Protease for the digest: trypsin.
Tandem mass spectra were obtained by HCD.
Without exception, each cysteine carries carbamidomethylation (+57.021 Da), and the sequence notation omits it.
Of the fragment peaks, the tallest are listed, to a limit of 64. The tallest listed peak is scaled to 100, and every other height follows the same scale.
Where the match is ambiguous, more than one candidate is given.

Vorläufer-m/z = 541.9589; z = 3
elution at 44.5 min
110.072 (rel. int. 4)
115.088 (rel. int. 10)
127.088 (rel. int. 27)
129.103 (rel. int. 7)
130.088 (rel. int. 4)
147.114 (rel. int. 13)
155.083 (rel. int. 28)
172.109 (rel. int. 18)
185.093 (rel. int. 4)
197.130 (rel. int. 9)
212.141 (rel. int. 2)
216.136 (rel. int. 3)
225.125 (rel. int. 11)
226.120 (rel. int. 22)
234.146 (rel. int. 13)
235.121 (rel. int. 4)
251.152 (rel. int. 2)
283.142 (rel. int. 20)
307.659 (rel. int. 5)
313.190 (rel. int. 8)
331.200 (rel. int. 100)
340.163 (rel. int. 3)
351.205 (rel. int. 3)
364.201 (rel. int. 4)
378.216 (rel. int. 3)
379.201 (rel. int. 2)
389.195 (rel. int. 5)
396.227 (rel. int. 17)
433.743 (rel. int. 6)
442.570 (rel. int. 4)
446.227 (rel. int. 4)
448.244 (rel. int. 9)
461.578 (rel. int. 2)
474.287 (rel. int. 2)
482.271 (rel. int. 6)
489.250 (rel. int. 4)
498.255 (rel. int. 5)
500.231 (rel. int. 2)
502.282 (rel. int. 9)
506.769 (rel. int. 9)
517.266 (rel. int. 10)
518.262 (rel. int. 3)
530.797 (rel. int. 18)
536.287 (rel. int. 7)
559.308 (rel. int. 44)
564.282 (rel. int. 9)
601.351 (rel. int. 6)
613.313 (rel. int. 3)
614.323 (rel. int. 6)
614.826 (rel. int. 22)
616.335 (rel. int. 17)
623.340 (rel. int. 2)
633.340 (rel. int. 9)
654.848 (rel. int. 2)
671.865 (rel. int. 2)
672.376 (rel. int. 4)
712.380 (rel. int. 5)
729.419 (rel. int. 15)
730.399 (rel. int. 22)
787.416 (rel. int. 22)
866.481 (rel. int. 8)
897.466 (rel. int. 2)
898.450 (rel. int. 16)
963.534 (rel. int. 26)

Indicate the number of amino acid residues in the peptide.
16 residues.

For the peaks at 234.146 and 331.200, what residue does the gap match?
With a residue mass of 97.053, proline (P) matches the gap of 97.054.

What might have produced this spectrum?
(-17.03)-QLGPQGPPHLVADPSK, 99%

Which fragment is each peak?
y(1)+ +K 147.114; y(2)+ +S 234.146; y(3)+ +P 331.200; y(4)+ +D 446.227; y(5)+ +A 517.266; y(6)+ +V 616.335; y(7)+ +L 729.419; y(8)+ +H 866.481; y(8)++ 433.743; y(9)+ +P 963.534; y(9)++ 482.271; y(10)++ +P 530.797; y(11)++ +G 559.308; y(12)++ +Q 623.340; y(13)++ +P 671.865; y(13)+++ 448.244; b(2)+ +(-17.03)-QL 225.125; b(4)+ +GP 379.201; b(6)+ +QG 564.282; y(1)-H2O+ 129.103; y(1)-NH3+ 130.088; y(2)-H2O+ 216.136; y(3)-H2O+ 313.190; y(12)-NH3++ 614.826; b(5)-H2O+ 489.250; a(2)+ 197.130; a(4)+ 351.205; precursor-NH3+++ 536.287; int GP-CO 127.088; int GP 155.083; int PS 185.093; int PQ 226.120; int PH 235.121; int HL 251.152; int GPQ 283.142; int GPQG 340.163; int GPPH 389.195; int LGPQ 396.227; int PHLVAD 633.340; H immonium 110.072